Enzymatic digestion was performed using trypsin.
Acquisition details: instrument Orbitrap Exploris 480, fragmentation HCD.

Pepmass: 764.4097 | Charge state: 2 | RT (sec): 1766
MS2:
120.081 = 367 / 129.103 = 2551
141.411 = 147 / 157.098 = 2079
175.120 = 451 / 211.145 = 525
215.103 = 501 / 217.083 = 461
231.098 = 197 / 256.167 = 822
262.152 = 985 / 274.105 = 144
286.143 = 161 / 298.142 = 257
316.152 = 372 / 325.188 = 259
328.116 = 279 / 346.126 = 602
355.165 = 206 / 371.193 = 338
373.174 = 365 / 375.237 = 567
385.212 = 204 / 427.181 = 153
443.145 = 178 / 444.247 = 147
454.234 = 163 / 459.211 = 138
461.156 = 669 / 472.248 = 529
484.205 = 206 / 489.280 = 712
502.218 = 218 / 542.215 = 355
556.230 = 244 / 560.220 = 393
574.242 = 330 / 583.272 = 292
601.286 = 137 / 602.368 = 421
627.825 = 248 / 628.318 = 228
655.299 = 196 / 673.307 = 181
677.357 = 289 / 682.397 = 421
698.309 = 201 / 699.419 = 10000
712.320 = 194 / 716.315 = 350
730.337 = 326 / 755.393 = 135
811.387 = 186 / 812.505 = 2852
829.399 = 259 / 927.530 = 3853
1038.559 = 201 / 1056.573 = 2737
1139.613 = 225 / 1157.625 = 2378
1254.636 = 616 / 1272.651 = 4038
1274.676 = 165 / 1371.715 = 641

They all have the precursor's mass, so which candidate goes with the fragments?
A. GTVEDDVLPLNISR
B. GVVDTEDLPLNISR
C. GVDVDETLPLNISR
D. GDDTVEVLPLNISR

B, which is GVVDTEDLPLNISR.

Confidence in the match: near certain
Peak identities:
- y6, 699.419
- y11, 1272.651
- y8, 927.530
- y7, 812.505
- y9, 1056.573
- a2, 129.103
- y10, 1157.625
- b2, 157.098
- y2, 262.152
- b3, 256.167
- y4, 489.280
- int. DTED, 461.156
- y12, 1371.715
- y11-H2O, 1254.636
- int. DTE, 346.126
- y3, 375.237
- b5, 472.248
- int. LP, 211.145
- int. VD, 215.103
- int. DT, 217.083
- y1, 175.120
- y6-NH3, 682.397
- y5, 602.368
- int. VDT, 316.152
- b7, 716.315
- b4, 371.193
- b6-H2O, 583.272
- y12-H2O^2+, 677.357
- int. DTE-H2O, 328.116
- b8, 829.399
- int. PLN, 325.188
- int. VDT-H2O, 298.142
- y11-H2O^2+, 627.825
- y11-NH3^2+, 628.318
- y10-H2O, 1139.613
- y9-H2O, 1038.559
- b7-H2O, 698.309
- int. TE, 231.098
- b8-H2O, 811.387
- b5-H2O, 454.234
- a5, 444.247
- int. TEDL, 459.211
- b6, 601.286